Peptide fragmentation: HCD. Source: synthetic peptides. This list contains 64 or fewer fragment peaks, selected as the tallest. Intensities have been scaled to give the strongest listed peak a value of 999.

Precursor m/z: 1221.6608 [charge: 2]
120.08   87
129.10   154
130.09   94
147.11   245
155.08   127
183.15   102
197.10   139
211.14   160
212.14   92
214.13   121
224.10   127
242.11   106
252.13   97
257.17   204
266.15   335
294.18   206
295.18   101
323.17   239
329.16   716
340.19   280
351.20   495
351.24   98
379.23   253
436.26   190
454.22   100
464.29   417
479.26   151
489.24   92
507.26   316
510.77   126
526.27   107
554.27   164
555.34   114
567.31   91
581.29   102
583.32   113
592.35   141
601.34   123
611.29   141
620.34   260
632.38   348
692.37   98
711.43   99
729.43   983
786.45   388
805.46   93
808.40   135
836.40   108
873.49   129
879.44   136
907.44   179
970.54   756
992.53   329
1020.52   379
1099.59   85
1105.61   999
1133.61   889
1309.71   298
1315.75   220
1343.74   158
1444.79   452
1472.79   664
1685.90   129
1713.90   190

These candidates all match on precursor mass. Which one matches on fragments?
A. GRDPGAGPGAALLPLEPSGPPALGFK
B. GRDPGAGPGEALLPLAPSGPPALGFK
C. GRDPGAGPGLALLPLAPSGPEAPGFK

A
Matched b and y ions: 23 for A, 15 for B and 7 for C.

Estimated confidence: 0.99
Identified fragments: 120.08 [imm(F)] | 129.10 [y1-H2O] | 130.09 [y1-NH3] | 147.11 [y1] | 155.08 [internal PG] | 183.15 [internal LP-CO] | 197.10 [b2-NH3] | 211.14 [internal LP] | 214.13 [b2] | 224.10 [internal PSG-H2O] | 242.11 [internal PSG] | 252.13 [internal GPP] | 266.15 [internal PPA] | 294.18 [y2] | 323.17 [internal GPPA] | 329.16 [b3] | 340.19 [internal PLE] | 351.20 [y3] | 379.23 [internal PPAL] | 436.26 [internal PPALG] | 464.29 [y4] | 507.26 [internal PSGPPA] | 526.27 [a6] | 554.27 [b6] | 567.31 [b13++] | 581.29 [internal PLEPSG] | 583.32 [internal PPALGF] | 611.29 [b7] | 632.38 [y6] | 729.43 [y7] | 786.45 [y8] | 808.40 [a10] | 836.40 [b10] | 873.49 [y9] | 879.44 [a11] | 907.44 [b11] | 970.54 [y10] | 992.53 [a12] | 1020.52 [b12] | 1099.59 [y11] | 1105.61 [a13] | 1133.61 [b13] | 1309.71 [y13] | 1315.75 [a15] | 1343.74 [b15] | 1444.79 [a16] | 1472.79 [b16] | 1685.90 [a19] | 1713.90 [b19]